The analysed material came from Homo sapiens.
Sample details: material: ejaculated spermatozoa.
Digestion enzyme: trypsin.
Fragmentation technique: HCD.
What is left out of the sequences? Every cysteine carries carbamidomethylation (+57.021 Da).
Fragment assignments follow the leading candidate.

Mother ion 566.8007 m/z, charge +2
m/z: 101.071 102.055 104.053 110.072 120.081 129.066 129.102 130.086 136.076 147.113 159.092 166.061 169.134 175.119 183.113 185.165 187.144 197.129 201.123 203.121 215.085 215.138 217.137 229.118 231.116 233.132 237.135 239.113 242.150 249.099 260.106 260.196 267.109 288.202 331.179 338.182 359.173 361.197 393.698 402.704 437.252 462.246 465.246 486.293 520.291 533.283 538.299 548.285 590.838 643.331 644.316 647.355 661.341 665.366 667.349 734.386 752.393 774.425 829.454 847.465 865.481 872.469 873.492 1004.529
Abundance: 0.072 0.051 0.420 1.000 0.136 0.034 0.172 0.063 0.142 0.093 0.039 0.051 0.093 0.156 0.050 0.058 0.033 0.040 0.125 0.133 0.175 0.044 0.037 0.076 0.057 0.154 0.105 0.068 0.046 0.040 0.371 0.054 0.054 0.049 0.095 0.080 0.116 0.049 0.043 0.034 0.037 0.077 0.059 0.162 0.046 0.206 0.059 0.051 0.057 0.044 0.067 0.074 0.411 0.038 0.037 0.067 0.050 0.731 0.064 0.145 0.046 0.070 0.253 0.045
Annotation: 175.119 (y1) | 361.197 (y2) | 462.246 (y3) | 533.283 (y4) | 661.341 (y5) | 331.179 (y5 2+) | 774.425 (y6) | 873.492 (y7) | 437.252 (y7 2+) | 1004.529 (y8) | 538.299 (y9 2+) | 129.066 (b2) | 260.106 (b3) | 359.173 (b4) | 643.331 (y5-H2O) | 644.316 (y5-NH3) | 101.071 (a2) | 203.121 (int MV-CO) | 231.116 (int MV) | 242.150 (int IQ) | 104.053 (imm M) | 159.092 (imm W)
Putative IDs:
1. GAMVIQATWR | 99%
Cleavages seen: 9 of 9
Species: Homo sapiens